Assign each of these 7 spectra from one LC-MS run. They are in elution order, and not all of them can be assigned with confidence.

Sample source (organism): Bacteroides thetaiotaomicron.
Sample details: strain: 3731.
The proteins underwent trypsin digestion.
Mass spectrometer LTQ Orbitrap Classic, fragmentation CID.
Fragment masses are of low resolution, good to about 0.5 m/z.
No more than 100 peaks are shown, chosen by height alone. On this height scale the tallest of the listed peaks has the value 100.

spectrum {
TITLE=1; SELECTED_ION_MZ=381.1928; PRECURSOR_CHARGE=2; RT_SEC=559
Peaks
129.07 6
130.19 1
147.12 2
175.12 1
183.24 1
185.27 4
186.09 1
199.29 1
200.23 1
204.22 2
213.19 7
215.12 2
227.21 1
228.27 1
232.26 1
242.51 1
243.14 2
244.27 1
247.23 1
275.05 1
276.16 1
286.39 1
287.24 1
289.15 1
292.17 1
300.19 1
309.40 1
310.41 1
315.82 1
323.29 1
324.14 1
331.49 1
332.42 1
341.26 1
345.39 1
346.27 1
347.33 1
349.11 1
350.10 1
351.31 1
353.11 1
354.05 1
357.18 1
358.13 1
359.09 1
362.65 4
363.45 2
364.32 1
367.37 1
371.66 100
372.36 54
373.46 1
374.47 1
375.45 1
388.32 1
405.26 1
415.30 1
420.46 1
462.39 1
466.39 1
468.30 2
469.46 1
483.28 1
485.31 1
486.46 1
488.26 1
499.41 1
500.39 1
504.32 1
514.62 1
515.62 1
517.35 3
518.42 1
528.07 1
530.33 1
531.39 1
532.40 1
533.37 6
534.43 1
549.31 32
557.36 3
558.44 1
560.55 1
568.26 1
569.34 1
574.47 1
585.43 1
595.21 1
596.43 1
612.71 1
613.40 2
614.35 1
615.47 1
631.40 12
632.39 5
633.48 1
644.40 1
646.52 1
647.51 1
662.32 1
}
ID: VLSDDGR (possible, 45%)
Annotation: p-H2O^2 (372.36), y5 (549.31), b2 (213.19), a2 (185.27)

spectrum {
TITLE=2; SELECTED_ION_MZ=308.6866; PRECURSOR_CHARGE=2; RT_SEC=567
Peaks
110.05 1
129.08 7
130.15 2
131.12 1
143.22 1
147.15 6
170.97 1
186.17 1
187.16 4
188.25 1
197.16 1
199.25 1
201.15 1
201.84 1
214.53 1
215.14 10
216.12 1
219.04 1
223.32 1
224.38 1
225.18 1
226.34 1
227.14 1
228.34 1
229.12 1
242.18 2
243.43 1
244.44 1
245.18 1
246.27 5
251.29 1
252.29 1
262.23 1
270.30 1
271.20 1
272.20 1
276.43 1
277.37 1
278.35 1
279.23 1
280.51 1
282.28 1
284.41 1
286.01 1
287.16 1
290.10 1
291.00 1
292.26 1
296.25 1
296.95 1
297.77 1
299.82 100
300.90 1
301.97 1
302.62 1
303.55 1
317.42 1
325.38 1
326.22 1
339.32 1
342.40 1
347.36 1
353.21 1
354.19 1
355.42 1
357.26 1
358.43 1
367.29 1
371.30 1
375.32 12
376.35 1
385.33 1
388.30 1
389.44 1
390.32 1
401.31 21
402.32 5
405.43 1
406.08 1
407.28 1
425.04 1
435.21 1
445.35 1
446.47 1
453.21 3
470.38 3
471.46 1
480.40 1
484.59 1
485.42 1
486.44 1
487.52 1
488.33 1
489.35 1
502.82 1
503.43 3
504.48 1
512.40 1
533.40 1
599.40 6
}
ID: no reliable match

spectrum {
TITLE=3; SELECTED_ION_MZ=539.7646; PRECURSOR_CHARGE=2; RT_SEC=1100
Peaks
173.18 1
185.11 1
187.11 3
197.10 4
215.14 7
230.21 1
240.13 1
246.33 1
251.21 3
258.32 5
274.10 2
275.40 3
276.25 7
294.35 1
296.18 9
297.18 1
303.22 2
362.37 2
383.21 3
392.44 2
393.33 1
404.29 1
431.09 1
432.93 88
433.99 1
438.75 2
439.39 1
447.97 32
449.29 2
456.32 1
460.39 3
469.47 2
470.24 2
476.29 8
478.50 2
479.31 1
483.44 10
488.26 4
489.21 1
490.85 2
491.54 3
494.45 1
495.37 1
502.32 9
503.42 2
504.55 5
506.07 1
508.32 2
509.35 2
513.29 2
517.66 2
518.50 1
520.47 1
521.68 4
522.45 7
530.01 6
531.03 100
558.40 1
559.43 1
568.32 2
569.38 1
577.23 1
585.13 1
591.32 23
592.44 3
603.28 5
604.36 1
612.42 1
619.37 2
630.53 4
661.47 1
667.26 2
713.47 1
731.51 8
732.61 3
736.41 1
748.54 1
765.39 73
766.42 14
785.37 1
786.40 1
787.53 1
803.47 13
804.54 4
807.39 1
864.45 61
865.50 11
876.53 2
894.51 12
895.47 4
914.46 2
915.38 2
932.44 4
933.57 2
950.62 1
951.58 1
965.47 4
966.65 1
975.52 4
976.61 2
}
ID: none found

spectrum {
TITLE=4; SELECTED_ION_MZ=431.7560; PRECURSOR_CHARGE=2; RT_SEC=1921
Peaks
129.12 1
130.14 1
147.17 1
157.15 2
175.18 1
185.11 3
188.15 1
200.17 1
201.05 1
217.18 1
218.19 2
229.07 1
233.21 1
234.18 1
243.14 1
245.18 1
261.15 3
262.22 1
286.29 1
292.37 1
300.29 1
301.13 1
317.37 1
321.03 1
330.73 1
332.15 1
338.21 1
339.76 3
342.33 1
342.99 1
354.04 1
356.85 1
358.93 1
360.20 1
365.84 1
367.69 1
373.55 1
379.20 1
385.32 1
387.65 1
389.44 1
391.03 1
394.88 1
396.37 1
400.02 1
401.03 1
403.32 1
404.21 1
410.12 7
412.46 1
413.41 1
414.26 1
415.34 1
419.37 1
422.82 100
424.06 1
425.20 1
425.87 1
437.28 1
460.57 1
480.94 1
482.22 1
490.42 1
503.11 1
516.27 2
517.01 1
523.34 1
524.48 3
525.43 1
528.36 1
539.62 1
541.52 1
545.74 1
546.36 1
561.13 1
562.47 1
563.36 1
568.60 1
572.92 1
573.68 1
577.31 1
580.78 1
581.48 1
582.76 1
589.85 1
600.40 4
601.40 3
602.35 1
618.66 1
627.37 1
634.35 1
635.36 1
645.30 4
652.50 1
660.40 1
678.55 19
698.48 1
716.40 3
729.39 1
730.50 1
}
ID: ALTM(+15.99)LVAK (probable, 85%)
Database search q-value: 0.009
Annotation: p-H2O^2 (422.82), y6 (678.55), b6 (645.30), b7 (716.40), b2 (185.11), y6^2 (339.76), a2 (157.15)

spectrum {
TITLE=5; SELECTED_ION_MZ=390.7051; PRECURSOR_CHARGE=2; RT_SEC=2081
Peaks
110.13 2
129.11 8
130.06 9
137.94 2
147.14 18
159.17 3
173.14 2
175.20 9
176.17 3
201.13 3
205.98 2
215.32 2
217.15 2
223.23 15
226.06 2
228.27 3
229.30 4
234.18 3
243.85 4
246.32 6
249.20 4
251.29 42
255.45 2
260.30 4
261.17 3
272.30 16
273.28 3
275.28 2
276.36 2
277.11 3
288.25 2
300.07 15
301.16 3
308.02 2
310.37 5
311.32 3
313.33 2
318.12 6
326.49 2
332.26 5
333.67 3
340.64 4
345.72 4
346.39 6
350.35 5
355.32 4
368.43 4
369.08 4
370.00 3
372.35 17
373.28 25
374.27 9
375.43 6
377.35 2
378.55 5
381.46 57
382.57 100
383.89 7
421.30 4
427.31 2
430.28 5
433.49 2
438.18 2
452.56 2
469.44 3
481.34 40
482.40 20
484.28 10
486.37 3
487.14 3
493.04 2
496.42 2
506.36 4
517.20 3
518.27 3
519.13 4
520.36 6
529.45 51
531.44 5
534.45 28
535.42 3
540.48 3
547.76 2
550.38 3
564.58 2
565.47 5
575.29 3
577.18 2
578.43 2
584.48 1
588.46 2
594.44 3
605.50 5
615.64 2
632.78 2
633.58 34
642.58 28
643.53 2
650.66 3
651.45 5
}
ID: WIYGGGK (possible, 60%)
Annotation: p-NH3^2 (382.57), p-H2O^2 (381.46), y5 (481.34), y1 (147.14), a2 (272.30), b2 (300.07), y1-NH3 (130.06), b4 (520.36), y6 (594.44)

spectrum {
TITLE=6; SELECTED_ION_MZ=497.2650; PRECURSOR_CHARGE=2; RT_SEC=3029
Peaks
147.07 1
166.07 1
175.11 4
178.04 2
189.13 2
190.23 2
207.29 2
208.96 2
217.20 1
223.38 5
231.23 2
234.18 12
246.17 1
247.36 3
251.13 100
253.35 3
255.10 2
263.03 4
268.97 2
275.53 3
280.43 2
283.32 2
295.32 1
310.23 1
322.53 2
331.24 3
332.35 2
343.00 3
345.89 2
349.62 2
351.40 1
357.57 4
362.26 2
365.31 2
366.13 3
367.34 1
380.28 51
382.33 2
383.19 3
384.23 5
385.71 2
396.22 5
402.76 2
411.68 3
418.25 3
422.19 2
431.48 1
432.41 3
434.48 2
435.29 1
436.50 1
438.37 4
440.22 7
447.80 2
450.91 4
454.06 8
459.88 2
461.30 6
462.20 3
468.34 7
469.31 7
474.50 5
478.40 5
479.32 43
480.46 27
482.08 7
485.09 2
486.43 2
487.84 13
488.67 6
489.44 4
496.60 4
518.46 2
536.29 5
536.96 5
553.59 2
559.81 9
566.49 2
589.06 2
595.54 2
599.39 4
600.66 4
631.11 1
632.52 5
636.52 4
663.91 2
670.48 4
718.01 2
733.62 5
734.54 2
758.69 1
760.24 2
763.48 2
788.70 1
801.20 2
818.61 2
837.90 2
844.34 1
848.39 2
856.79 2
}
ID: no confident match

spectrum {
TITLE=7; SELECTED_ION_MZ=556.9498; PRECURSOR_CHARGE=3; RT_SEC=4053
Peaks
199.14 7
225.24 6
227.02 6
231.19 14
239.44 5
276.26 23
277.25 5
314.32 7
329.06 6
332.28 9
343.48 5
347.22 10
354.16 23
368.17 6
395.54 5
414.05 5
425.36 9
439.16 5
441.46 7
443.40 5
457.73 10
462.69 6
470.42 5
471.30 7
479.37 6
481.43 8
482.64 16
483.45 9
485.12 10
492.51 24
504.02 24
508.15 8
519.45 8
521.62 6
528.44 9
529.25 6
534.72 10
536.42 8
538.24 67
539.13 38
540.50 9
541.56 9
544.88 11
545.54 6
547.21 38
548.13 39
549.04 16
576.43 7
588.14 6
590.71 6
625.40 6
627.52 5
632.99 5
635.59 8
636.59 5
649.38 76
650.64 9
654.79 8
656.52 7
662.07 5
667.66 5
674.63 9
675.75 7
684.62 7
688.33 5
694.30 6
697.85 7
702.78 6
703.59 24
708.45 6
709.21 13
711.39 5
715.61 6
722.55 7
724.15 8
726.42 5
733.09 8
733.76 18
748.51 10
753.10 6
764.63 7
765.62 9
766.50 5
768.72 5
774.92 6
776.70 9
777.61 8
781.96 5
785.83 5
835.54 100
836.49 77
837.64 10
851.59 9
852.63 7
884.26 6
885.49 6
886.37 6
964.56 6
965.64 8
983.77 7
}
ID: none found